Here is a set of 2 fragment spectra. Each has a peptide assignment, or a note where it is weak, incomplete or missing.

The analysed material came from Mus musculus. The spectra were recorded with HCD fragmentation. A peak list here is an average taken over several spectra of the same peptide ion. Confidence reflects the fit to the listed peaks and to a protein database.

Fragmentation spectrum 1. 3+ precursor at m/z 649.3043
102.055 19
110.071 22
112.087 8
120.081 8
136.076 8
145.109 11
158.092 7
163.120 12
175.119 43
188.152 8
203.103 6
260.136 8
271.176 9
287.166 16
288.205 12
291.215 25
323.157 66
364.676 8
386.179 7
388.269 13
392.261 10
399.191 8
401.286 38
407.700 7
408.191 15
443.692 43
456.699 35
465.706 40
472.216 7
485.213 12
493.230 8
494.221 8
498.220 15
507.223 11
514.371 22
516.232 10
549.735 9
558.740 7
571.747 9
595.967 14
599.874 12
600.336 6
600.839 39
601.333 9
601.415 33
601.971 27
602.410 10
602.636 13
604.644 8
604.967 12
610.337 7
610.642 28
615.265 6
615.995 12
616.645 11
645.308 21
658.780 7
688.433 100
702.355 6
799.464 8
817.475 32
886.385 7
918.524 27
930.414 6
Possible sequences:
1. [+144.1021]-DRGGDT[+79.9663]SDTESSIIIR (prob. 0.65)
2. [+144.1021]-DRGGDTS[+79.9663]DTESSIIIR (prob. 0.30)
Localization is not certain.
Protein's organism: Mus musculus
Fragment assignments under the best match:
  175.12 y1
  288.21 y2
  401.29 y3
  514.37 y4
  688.43 y6
  817.48 y7
  918.52 y8
  260.14 b1
  645.31 b5
  323.16 b5^2+
  158.09 y1-17
  271.18 y2-17
  799.46 y7-18
  364.68 b6-98^2+
  408.19 b7-98^2+
  465.71 b8-98^2+
  516.23 b9-98^2+
  616.65 p-98^3+
  386.18 internal RGGD
  102.06 Imm-E
  112.09 Imm-R-17
  145.11 tag ion

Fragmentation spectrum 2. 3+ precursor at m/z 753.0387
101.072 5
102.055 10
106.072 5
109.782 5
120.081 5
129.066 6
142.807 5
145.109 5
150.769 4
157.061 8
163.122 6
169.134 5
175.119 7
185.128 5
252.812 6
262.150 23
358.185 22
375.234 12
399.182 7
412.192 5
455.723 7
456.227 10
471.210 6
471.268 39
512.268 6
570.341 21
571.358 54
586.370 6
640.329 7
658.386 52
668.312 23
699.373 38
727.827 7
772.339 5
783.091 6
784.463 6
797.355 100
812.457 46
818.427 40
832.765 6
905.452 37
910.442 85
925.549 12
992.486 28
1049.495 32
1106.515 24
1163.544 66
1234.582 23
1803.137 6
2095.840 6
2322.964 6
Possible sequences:
1. [+144.1021]-SGS[+79.9663]IVELLAGGGSSC[+57.0215]SPVLSR (prob. 0.80)
2. [+144.1021]-S[+79.9663]GSIVELLAGGGSSC[+57.0215]SPVLSR (prob. 0.20)
Localization is not certain.
Protein's organism: Mus musculus
Fragment assignments under the best match:
  175.12 y1
  262.15 y2
  375.23 y3
  571.36 y5
  658.39 y6
  905.45 y8
  992.49 y9
  1049.50 y10
  1106.52 y11
  1163.54 y12
  1234.58 y13
  668.31 b5
  797.36 b6
  910.44 b7
  358.19 b3-98
  471.27 b4-98
  570.34 b5-98
  699.37 b6-98
  812.46 b7-98
  925.55 b8-98
  101.07 internal AG-28
  129.07 internal AG
  185.13 internal LA
  102.06 Imm-E
  145.11 tag ion